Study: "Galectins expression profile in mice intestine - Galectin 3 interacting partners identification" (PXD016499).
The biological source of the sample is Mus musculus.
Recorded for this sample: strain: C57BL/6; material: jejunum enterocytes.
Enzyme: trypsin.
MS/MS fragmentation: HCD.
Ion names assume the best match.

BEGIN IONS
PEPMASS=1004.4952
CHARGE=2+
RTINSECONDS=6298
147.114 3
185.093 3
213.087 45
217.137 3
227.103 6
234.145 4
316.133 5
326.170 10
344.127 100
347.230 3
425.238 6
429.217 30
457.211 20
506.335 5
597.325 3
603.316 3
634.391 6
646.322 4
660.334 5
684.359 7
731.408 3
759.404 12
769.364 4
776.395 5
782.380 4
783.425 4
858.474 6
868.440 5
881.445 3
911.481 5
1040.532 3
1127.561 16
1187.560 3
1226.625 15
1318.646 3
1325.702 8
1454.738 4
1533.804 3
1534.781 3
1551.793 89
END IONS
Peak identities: 147.114 [y1 +K] | 234.145 [y2 +S] | 347.230 [y3 +L] | 597.325 [y5 +SY] | 684.359 [y6 +S] | 783.425 [y7 +V] | 911.481 [y8 +Q] | 1040.532 [y9 +E] | 1127.561 [y10 +S] | 1226.625 [y11 +V] | 1325.702 [y12 +V] | 1454.738 [y13 +E] | 1551.793 [y14 +P] | 776.395 [y14(2+)] | 213.087 [b2 +PD] | 344.127 [b3 +M] | 457.211 [b4 +I] | 782.380 [b7 +PEV] | 881.445 [b8 +V] | 1534.781 [y14-NH3] | 185.093 [a2] | 316.133 [a3] | 429.217 [a4] | 227.103 [internal PE] | 326.170 [internal PEV] | 425.238 [internal PEVV]
Match: PDMIPEVVSEQVSSYLSK
Confidence: 90%
Mods: none
Molecular formula: C88H142N20O31S
Calculated mass: 2006.9871 Da
Mass error: -5.6 ppm
Explained intensity: 86%
Protein: Cytosolic non-specific dipeptidase (Cndp2, Q9D1A2)
Protein positions: 346-363
Taxon: Mus musculus
Termini: one end was not made by the enzyme
Stretches of unproven order: P1-D2, S14-Y15